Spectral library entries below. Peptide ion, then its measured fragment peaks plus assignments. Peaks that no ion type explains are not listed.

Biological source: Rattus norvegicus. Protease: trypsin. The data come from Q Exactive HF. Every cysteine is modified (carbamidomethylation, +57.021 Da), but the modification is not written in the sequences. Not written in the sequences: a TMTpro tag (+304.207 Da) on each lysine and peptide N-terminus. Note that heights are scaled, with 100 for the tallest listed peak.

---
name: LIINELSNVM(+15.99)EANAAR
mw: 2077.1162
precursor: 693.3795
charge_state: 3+
mz_array: [175.119, 186.087, 202.082, 226.082, 228.134, 244.093, 305.215, 418.299, 431.236, 502.274, 531.383, 631.316, 644.467, 714.354, 758.510, 778.352, 813.422, 859.557, 870.526, 877.420, 887.553, 927.463, 991.463, 1000.637, 1014.497, 1078.496, 1087.670, 1127.581]
intensity_array: [22, 8, 7, 9, 10, 16, 15, 44, 10, 23, 100, 31, 79, 52, 65, 42, 21, 8, 6, 10, 93, 26, 9, 11, 52, 22, 9, 9]
ann: ["y1", "internal AN", "internal SN", "internal NE-18", "internal IN", "internal NE", "cleaved tag", "b1", "y4", "y5", "b2", "y6", "b3", "y7-64", "b4", "y7", "y8-64", "a5", "b5-17", "y8", "b5", "y9-64", "y9", "b6", "y10-64", "y10", "b7", "y11-64"]
Posterior probability: 99%

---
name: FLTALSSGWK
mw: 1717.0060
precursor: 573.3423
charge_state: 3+
mz_array: [120.081, 159.092, 305.215, 310.690, 424.288, 451.320, 452.283, 565.367, 637.399, 648.404, 666.414, 694.421, 719.443, 737.452, 781.453, 850.535, 868.484]
intensity_array: [24, 44, 22, 14, 9, 100, 48, 24, 25, 61, 49, 31, 26, 97, 17, 16, 16]
ann: ["imm(F)", "imm(W)", "cleaved tag", "y2-17^2", "a1", "y1", "b1", "b2", "y2", "b3-18", "b3", "y3", "b4-18", "b4", "y4", "b5", "y5"]
Posterior probability: 99%

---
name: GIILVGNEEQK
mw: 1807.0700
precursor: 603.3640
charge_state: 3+
mz_array: [172.072, 226.082, 241.082, 244.093, 259.093, 271.140, 301.115, 305.215, 362.237, 447.325, 451.320, 475.320, 560.409, 561.368, 562.352, 579.379, 588.404, 673.494, 690.410, 701.489, 708.422, 772.562, 800.557, 819.453, 837.464, 857.579, 971.622, 991.504, 1008.529, 1100.665]
intensity_array: [6, 3, 4, 4, 2, 3, 5, 11, 9, 7, 53, 39, 5, 7, 19, 28, 92, 6, 7, 100, 19, 2, 24, 4, 5, 12, 4, 5, 6, 6]
ann: ["internal GN", "internal NE-18", "internal EE-18", "internal NE", "internal EE", "internal VGN", "internal GNE", "cleaved tag", "b1", "a2", "y1", "b2", "a3", "y2-18", "y2-17", "y2", "b3", "a4", "y3-18", "b4", "y3", "a5", "b5", "y4-18", "y4", "b6", "b7", "y6-17", "y6", "b8"]
Posterior probability: 99%